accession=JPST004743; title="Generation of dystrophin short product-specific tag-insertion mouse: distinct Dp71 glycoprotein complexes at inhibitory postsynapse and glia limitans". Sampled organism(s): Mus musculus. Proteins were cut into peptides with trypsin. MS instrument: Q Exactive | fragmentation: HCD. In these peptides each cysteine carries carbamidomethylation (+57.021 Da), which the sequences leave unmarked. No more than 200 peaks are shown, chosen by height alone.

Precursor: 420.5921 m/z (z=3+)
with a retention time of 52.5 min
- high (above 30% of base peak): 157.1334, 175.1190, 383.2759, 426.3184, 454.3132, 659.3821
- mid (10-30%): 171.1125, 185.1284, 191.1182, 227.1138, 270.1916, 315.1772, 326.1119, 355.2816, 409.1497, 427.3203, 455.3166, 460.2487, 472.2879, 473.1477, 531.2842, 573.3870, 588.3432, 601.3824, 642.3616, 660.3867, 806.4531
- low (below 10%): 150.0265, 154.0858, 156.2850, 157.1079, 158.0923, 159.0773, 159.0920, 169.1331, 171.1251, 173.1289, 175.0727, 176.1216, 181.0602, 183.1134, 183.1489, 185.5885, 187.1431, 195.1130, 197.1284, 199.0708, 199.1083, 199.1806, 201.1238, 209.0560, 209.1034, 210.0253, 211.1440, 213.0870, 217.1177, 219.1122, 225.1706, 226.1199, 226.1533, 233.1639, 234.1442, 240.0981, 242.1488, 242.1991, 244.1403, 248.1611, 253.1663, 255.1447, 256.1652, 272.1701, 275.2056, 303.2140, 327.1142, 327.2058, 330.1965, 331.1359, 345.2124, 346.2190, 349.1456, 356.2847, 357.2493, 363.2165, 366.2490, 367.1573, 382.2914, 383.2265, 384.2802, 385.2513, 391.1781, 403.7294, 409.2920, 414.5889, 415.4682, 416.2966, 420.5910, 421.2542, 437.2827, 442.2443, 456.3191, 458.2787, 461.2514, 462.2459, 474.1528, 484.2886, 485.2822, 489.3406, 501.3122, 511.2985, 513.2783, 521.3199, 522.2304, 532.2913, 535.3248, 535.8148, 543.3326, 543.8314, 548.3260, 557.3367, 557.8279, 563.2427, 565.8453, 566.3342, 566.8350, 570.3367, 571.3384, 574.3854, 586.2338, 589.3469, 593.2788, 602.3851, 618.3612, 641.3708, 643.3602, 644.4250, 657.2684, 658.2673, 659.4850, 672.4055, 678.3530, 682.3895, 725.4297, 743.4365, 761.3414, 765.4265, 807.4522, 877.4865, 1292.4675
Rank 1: RLLAFASRPTK (high)
Modifications: none; Chemical formula: C57H98N18O14; Calculated monoisotopic mass: 1258.7510 Da; Error: +2.8 ppm; Explained intensity: 51%; Bond coverage: 9 of 10; Observed mass: 1258.754 Da; Order not fixed by the main ion series: R1-L2
What each peak is:
  454.3132 b4
  659.3821 y6
  426.3184 a4
  383.2759 b3
  588.3432 y5
  601.3824 b5
  270.1916 b2
  455.3166 b4 isotope
  355.2816 a3
  573.3870 a5
  660.3867 y6 isotope
  315.1772 int(ASR)
  642.3616 y6-NH3
  806.4531 y7
  427.3203 a4 isotope
  641.3708 y6-H2O
  589.3469 y5 isotope
  384.2802 b3 isotope
  543.3326 y10-H2O++
  602.3851 b5 isotope
  345.2124 y3
  253.1663 b2-NH3
  574.3854 a5 isotope
  807.4522 y7 isotope
  458.2787 b8++
  570.3367 y5-H2O
  501.3122 y4
  403.7294 y7++
  356.2847 a3 isotope
  366.2490 b3-NH3
  242.1991 a2
  557.3367 b10++
  330.1965 y6++
  643.3602 y6-NH3 isotope
  877.4865 y8
  456.3191 b4 2nd isotope
  420.5910 parent+++
  248.1611 y2
  462.2459 int(FASR)
  484.2886 y4-NH3
  543.8314 y10-H2O++ isotope
  327.2058 y3-H2O
  346.2190 y3 isotope
  437.2827 b4-NH3
  548.3260 b10-H2O++
  414.5889 parent-H2O+++